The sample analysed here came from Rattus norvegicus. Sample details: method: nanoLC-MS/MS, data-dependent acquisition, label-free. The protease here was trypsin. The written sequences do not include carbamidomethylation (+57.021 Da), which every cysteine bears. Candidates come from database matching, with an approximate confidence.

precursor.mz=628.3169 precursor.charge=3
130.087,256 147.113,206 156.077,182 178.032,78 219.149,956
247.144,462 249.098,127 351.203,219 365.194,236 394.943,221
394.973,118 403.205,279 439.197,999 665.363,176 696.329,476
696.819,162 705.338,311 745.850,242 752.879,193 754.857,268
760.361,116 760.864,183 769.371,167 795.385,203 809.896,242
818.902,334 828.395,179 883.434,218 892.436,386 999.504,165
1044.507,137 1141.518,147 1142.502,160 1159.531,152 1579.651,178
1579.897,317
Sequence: VFVQHIDVLENSLGFK with a calcium ion in place of two protons (+37.947 Da) (unlocalised) - very likely, 90%
Ions assigned:
  130.087 y1-NH3
  147.113 y1
  219.149 a2
  247.144 b2
  351.203 y3
  365.194 internal VQH
  665.363 y6
  696.329 y12-H2O^2
  705.338 y12^2
  760.361 y13-H2O^2
  760.864 y13-NH3^2
  769.371 y13^2
  795.385 b14^2
  809.896 y14-H2O^2
  818.902 y14^2
  883.434 y15-H2O^2
  892.436 y15^2
  1044.507 y9
  1141.518 y10-H2O
  1142.502 y10-NH3
  1159.531 y10